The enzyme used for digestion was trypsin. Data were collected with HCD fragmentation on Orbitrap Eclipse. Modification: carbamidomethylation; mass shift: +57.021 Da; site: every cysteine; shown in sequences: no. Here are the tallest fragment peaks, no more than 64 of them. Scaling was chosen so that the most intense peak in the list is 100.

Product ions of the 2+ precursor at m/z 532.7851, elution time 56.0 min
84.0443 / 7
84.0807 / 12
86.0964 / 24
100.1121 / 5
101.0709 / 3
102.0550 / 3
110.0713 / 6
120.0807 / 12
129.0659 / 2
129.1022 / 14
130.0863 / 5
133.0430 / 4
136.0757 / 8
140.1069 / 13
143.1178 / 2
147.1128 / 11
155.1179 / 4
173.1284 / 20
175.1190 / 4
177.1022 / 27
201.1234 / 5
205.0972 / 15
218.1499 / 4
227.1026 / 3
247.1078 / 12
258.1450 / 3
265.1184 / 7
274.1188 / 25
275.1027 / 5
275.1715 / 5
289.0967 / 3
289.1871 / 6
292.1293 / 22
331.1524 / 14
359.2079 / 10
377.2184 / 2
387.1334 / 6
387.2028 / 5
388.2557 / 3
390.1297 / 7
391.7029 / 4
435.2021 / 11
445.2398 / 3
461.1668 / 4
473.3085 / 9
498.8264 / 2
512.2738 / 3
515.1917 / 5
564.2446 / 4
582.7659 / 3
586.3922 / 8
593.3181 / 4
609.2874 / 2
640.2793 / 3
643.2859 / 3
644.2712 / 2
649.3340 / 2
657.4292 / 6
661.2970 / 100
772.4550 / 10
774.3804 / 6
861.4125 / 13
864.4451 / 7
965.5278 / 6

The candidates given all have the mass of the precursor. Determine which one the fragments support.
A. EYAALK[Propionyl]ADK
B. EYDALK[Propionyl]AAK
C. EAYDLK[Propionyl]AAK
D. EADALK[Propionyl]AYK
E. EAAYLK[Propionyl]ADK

EYDALK[Propionyl]AAK, candidate B. Ion matches (b and y): 2 for A, 7 for B, 5 for C, 1 for D and 1 for E.

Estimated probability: 0.90
Matched peaks: y1 (147.11); y2 (218.15); y3 (289.19); y4 (473.31); y5 (586.39); y6 (657.43); y7 (772.46); y1-H2O (129.10); y1-NH3 (130.09); y2-NH3 (201.12); b2-H2O (275.10); b3-H2O (390.13); b4-H2O (461.17); a1 (102.06); a2 (265.12); imm E-H2O (84.04); imm K-NH3 (84.08); imm L/I (86.10); imm Y (136.08)